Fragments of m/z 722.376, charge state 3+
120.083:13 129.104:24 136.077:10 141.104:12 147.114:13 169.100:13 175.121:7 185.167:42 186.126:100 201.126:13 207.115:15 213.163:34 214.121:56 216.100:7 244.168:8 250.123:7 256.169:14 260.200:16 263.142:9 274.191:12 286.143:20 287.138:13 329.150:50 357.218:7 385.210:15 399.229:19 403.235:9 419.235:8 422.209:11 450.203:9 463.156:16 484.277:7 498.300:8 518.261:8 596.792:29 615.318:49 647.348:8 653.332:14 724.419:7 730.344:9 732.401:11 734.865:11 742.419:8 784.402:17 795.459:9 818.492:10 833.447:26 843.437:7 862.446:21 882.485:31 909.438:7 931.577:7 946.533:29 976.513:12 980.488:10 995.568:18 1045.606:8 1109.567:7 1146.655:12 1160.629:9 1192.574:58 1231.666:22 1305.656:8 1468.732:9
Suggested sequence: NVDIGVVYLPDHLDPDEVR (high)
Mods: none; Calculated mass: 2164.0800 Da; Explained intensity: 52%; Measured neutral mass: 2164.106 Da; Order taken from the database: N1-V2, G5-V6, P10-D11
Peak annotations: {"a2": 186.126, "y10": 1192.574, "b2": 214.121, "b3": 329.150, "y5": 615.318, "y10 2+": 596.792, "y15 2+": 862.446, "int DIG": 286.143, "y13 2+": 784.402, "int VDIG": 385.210, "int GVV": 256.169, "y11 2+": 653.332, "y2": 274.191, "y17 2+": 976.513, "y12 2+": 734.865, "y8": 980.488, "Imm-Y": 136.077, "y6": 730.344, "y3": 403.235, "y12": 1468.732, "int VY": 263.142, "y11": 1305.656, "int GVVY": 419.235, "y4": 518.261, "y7": 843.437, "y1": 175.121}
Looks chimeric with: LVADVLTTLQADGK, charge 2, m/z 722.42; its peaks: y1 147.114, b2 213.163, b4 399.229, b5 498.300, y7 732.401, y8 833.447, y9 946.533, y10 1045.606, y11 1160.629, y12 1231.666

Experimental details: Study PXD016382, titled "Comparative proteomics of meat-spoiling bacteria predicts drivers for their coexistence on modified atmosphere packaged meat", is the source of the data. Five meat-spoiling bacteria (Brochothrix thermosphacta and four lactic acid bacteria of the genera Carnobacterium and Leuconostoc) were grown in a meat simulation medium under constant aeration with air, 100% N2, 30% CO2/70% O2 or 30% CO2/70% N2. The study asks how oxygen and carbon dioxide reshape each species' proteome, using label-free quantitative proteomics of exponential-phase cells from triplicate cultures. Recorded for this sample: material: bacterial cells; medium: meat simulation medium; time: exponential growth phase. Peptides were produced with trypsin as the protease. Fragment spectra were generated by HCD and measured on Q Exactive HF-X.